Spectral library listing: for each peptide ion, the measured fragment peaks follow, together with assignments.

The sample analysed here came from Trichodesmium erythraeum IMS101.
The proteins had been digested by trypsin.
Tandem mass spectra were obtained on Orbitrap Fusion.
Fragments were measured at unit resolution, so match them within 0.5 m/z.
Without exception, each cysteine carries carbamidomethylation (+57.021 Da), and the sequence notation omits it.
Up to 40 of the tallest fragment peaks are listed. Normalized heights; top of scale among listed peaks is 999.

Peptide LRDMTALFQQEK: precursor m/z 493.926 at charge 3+
m/z 175.06 (127)
m/z 233.15 (124)
m/z 240.13 (139)
m/z 258.05 (182) = y2-H2O
m/z 271.12 (126)
m/z 276.08 (301) = y2
m/z 282.99 (231)
m/z 368.07 (156) = b3-NH3
m/z 369.08 (141)
m/z 385.12 (147) = b3
m/z 386.10 (388) = y3-H2O
m/z 387.09 (314)
m/z 401.17 (176) = b7²⁺
m/z 404.09 (220) = y3
m/z 514.16 (261) = y4-H2O
m/z 515.16 (527) = y4-NH3
m/z 516.16 (220)
m/z 532.19 (222) = y4
m/z 533.18 (169)
m/z 547.25 (199)
m/z 573.15 (173)
m/z 582.21 (197)
m/z 589.23 (132) = a5
m/z 599.24 (361) = b5-H2O
m/z 616.21 (123)
m/z 617.20 (287) = b5
m/z 635.18 (452)
m/z 636.21 (130)
m/z 644.19 (254)
m/z 660.22 (701)
m/z 661.28 (165)
m/z 679.22 (758) = y5
m/z 680.31 (262) = y5 13C
m/z 688.23 (999) = b6
m/z 689.27 (320) = b6 13C
m/z 773.29 (377)
m/z 774.33 (148)
m/z 775.33 (206) = y6-NH3
m/z 792.32 (219) = y6
m/z 801.37 (280) = b7
ID confidence: 0.99

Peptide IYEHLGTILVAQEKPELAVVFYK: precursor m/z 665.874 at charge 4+
m/z 128.89 (344)
m/z 200.03 (216)
m/z 201.05 (290)
m/z 229.04 (312) = y3²⁺
m/z 240.09 (330)
m/z 310.08 (388) = y2
m/z 402.16 (263)
m/z 457.16 (420) = y3
m/z 476.14 (224)
m/z 517.22 (391)
m/z 543.16 (312) = b4
m/z 556.23 (328) = y4
m/z 591.23 (234)
m/z 595.22 (411)
m/z 596.18 (261)
m/z 629.25 (262)
m/z 630.29 (513)
m/z 631.24 (261)
m/z 656.24 (306) = b5
m/z 677.72 (264)
m/z 704.24 (396)
m/z 717.31 (271) = y12-NH3²⁺ or y12-H2O²⁺
m/z 726.27 (237) = y6 or y12²⁺
m/z 761.29 (364)
m/z 761.80 (433) = y13²⁺
m/z 796.35 (770) = b7-H2O
m/z 797.31 (370) = b7-H2O 13C
m/z 814.29 (761) = b7
m/z 815.28 (318) = b7 13C
m/z 864.36 (253)
m/z 865.33 (223)
m/z 909.31 (360)
m/z 910.35 (370)
m/z 927.34 (625) = b8
m/z 928.42 (430) = b8 13C
m/z 1040.49 (457) = b9
m/z 1041.51 (238) = b9 13C
m/z 1065.48 (999) = y9
m/z 1066.45 (733) = y9 13C
m/z 1067.49 (259)
ID confidence: 0.99

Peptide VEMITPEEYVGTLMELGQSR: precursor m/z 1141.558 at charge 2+
m/z 229.00 (854) = b2
m/z 346.05 (292)
m/z 355.06 (430)
m/z 356.14 (660)
m/z 359.97 (491) = b3
m/z 443.08 (409)
m/z 447.23 (358) = y4
m/z 464.01 (318)
m/z 477.15 (305)
m/z 519.14 (292)
m/z 538.28 (300)
m/z 560.40 (332) = y5
m/z 615.70 (311)
m/z 689.12 (304) = y6
m/z 706.98 (349)
m/z 800.21 (415) = b7
m/z 802.08 (534)
m/z 808.14 (330)
m/z 820.23 (319) = y7
m/z 821.44 (294)
m/z 855.38 (384) = y15²⁺
m/z 857.23 (339)
m/z 869.60 (346)
m/z 878.20 (291)
m/z 902.02 (431)
m/z 995.52 (298)
m/z 1013.30 (478)
m/z 1064.88 (306)
m/z 1091.50 (658) = y10
m/z 1092.53 (999) = b9
m/z 1093.33 (417) = b9 13C
m/z 1094.53 (329)
m/z 1126.81 (408)
m/z 1178.12 (296)
m/z 1191.55 (455) = b10
m/z 1353.62 (464) = y12
m/z 1354.51 (537)
m/z 1708.75 (610) = y15
m/z 1709.68 (801) = y15 13C
m/z 1710.73 (796)
ID confidence: 0.99